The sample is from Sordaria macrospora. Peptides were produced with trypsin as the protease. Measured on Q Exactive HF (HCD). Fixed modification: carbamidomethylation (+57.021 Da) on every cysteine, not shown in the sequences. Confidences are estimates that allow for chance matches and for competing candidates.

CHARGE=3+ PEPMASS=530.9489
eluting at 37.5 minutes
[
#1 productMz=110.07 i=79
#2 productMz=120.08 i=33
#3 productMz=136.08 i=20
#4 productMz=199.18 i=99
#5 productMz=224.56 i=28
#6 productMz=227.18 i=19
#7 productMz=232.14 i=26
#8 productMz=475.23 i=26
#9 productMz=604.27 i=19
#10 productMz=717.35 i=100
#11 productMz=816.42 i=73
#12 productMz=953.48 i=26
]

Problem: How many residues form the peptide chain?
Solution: 14 residues.

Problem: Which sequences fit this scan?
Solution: IIYTFHVIEGGEGR
Assignment confidence: 99%
Also possible: none

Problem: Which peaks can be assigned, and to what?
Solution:
717.35 → y7
199.18 → a2
110.07 → imm H
816.42 → y8
120.08 → imm F
232.14 → y2
475.23 → y5
953.48 → y9
136.08 → imm Y
604.27 → y6
227.18 → b2